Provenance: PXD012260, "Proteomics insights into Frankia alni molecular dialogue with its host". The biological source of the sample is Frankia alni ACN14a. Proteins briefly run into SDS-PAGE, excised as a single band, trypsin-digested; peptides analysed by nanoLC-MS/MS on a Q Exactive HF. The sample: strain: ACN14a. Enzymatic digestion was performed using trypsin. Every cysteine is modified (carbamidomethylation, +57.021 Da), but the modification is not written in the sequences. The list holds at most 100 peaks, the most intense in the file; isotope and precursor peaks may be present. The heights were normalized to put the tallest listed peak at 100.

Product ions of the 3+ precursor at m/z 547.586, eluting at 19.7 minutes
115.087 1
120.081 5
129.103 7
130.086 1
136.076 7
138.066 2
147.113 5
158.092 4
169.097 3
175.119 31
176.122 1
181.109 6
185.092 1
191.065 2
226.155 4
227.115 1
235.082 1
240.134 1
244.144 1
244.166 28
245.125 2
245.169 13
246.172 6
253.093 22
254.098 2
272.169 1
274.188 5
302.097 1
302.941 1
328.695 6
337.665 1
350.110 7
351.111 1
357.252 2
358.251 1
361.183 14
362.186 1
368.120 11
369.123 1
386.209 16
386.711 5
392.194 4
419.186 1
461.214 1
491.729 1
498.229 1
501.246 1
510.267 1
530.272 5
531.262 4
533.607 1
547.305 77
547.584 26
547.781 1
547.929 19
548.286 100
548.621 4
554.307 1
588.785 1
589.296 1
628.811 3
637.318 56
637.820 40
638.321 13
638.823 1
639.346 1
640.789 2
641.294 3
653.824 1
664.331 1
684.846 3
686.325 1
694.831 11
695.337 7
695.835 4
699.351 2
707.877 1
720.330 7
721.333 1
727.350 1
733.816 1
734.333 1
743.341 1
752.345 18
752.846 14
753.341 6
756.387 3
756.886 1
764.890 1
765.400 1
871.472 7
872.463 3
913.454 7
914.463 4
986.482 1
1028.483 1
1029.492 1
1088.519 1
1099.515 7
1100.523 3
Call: HDDPAAASRPFDADR, 99%
Molecular formula: C68H101N23O25
Source protein: 3-oxoacyl-[acyl-carrier-protein] synthase 1 (Beta-ketoacyl-ACP synthase 1) (KAS 1) (fabF, Q0RJL7)
Position in protein: 197-211
Organism: Frankia alni
Assignments:
mz,ion
120.081,imm(F)
158.092,y1-NH3
169.097,PA internal
175.119,y1
176.122,y1 isotope
235.082,b2-H2O
240.134,PAA internal
253.093,b2
254.098,b2 isotope
302.097,DAD internal
350.110,b3-H2O
351.111,b3-H2O isotope
361.183,y3
362.186,y3 isotope
368.120,b3
369.123,b3 isotope
461.214,b9++
547.584,p+++
554.307,PAAASR internal
628.811,y12-NH3++
637.318,y12++
637.820,y12++ isotope
638.321,y12++ 2nd isotope
638.823,y12++ 3rd isotope
640.789,b12++
686.325,y13-NH3++
694.831,y13++
695.337,y13++ isotope
695.835,y13++ 2nd isotope
720.330,y6
721.333,y6 isotope
733.816,b14++
743.341,y14-H2O++
752.345,y14++
752.846,y14++ isotope
753.341,y14++ 2nd isotope
1088.519,y10-NH3